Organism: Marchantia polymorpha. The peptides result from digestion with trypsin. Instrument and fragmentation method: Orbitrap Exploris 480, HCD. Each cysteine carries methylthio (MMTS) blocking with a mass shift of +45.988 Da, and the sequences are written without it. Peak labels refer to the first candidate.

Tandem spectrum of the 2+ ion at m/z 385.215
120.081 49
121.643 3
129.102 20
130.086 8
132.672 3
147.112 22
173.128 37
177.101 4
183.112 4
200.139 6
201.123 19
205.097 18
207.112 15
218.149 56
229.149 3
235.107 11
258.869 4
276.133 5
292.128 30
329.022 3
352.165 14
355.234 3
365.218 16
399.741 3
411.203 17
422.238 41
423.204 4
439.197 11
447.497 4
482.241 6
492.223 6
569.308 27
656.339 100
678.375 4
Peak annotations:
y1: 147.112
y2: 218.149
y3: 365.218
y4: 422.238
y5: 569.308
y6: 656.339
b2: 201.123
y1-H2O: 129.102
y1-NH3: 130.086
y2-H2O: 200.139
b2-H2O: 183.112
a2: 173.128
int FG-CO: 177.101
int FG: 205.097
int SF-CO: 207.112
int SF: 235.107
int GFA: 276.133
int SFG: 292.128
int FGF: 352.165
int FGFA: 423.204
int SFGF: 439.197
imm. F: 120.081
Best match: ISFGFAK (confidence 99%)
Formula: C38H56N8O9
Explained intensity: 90%
Bond coverage: 6 of 6
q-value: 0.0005
Neutral mass: 768.415 Da